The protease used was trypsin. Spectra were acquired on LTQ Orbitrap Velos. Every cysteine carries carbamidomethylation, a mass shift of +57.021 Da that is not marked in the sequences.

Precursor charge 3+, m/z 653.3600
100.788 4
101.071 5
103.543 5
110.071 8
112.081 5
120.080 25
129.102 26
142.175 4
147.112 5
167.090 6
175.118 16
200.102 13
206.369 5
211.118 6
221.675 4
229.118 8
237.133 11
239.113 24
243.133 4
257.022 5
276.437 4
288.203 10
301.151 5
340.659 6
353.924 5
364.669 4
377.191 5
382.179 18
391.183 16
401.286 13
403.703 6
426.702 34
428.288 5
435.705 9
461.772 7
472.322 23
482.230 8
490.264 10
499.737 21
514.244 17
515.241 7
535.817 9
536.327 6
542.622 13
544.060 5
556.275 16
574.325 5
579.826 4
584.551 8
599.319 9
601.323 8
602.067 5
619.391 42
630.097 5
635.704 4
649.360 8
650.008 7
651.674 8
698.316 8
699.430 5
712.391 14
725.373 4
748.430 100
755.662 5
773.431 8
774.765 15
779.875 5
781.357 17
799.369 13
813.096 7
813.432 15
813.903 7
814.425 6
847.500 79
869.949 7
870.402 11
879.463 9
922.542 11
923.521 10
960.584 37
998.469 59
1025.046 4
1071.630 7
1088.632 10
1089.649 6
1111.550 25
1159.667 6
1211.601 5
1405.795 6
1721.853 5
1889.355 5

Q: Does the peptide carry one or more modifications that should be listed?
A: No reportable modification.

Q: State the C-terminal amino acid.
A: R, that is, arginine.

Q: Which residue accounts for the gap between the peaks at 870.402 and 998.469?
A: Difference 128.067, in line with glutamine (Q) (residue mass 128.059).

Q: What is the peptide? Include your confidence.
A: VHYNPSTAQLVEFALLR (0.90)

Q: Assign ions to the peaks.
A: 175.12 y1 +R, 288.20 y2 +L, 401.29 y3 +L, 472.32 y4 +A, 619.39 y5 +F, 748.43 y6 +E, 847.50 y7 +V, 960.58 y8 +L, 1088.63 y9 +Q, 1159.67 y10 +A, 237.13 b2 +VH, 514.24 b4 +YN, 698.32 b6 +PS, 799.37 b7 +T, 870.40 b8 +A, 435.71 b8(2+), 998.47 b9 +Q, 499.74 b9(2+), 1111.55 b10 +L, 556.28 b10(2+), 1071.63 y9-NH3, 535.82 y9-H2O(2+), 382.18 b3-H2O, 340.66 b6-H2O(2+), 781.36 b7-H2O, 391.18 b7-H2O(2+), 426.70 b8-H2O(2+), 200.10 internal AQ, 229.12 internal VE, 301.15 internal TAQ, 101.07 imm. Q, 110.07 imm. H, 120.08 imm. F

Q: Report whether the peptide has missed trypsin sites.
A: No.